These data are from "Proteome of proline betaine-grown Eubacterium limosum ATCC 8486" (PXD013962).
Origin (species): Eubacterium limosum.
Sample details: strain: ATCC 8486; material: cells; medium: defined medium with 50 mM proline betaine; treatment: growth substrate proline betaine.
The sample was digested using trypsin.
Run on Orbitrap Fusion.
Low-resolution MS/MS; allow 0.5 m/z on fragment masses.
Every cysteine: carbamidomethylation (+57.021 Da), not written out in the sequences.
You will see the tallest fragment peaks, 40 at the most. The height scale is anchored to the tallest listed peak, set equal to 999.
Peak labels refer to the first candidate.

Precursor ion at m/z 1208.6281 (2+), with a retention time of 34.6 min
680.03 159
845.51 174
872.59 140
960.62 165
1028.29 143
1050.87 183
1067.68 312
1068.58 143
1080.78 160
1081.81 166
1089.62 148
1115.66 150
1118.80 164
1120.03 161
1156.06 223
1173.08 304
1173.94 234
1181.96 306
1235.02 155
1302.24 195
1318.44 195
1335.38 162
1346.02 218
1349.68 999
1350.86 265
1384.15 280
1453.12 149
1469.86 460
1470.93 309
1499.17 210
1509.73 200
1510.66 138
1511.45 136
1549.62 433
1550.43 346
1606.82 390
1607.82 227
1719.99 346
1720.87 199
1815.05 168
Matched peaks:
y8+ 845.51
y9+ +D 960.62
y10+ +E 1089.62
y12+ +PY 1349.68
y14+ +SI 1549.62
y15+ +G 1606.82
y16+ +I 1719.99
y21++ 1115.66
b11+ 1067.68
b17+ 1815.05
b11+ M+1 1068.58
y12+ M+1 1350.86
y14+ M+1 1550.43
y15+ M+1 1607.82
y16+ M+1 1720.87
Top hit: GEGLNLIIGSIPYEDKDIGDAVK, probability 90%
Modifications: none; Chemical formula: C107H174N26O37; Theoretical neutral mass: 2415.2533 Da; Precursor mass error: -4.8 ppm; Matched intensity: 46%; Bond coverage: 9 of 22; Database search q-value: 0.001; Residues the ladder does not order: G1-E2, G3-I7, S10-I11, P12-Y13, K16-D17, I18-K23